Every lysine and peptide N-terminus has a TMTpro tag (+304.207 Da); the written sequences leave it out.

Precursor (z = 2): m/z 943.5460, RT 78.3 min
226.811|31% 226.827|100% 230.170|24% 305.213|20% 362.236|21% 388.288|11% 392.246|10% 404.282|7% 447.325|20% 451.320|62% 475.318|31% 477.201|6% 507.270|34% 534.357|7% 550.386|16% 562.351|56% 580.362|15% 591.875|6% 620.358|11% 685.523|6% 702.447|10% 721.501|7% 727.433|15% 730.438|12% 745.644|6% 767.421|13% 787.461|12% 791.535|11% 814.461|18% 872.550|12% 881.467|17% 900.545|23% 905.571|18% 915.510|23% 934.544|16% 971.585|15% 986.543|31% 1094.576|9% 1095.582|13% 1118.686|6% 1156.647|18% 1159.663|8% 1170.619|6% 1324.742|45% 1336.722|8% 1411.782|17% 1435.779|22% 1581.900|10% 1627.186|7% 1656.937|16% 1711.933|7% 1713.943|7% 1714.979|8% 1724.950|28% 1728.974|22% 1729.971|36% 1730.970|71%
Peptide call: GISPAGLATSFEK
Reliability: 99%
Could also be: nothing close
Elemental formula: C73[13C]14H142N16[15N]4O25
Calculated mass: 1885.0806 Da
Precursor mass error: -1.7 ppm
Bonds covered: 11 of 12
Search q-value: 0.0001
Observed mass: 1885.077 Da
Ions assigned: [(305.213, "intact tag"), (362.236, "b1"), (447.325, "a2"), (451.320, "y1"), (475.318, "b2"), (534.357, "a3"), (562.351, "b3"), (580.362, "y2"), (702.447, "a5"), (727.433, "y3"), (730.438, "b5"), (787.461, "b6"), (814.461, "y4"), (872.550, "a7"), (900.545, "b7"), (915.510, "y5"), (934.544, "precursor-H2O++"), (971.585, "b8"), (986.543, "y6"), (1156.647, "y8"), (1159.663, "b10"), (1324.742, "y10"), (1411.782, "y11"), (1435.779, "b12")]
Likely interfering peptide: SDLFNVNAGIVK [z=2] - b2 507.270, y2 550.386, b3 620.358, b4 767.421, y5 791.535, b5 881.467, y6 905.571, b7 1094.576, y8 1118.686

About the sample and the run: Digested with trypsin. Mass spectrometer used: Orbitrap Fusion Lumos.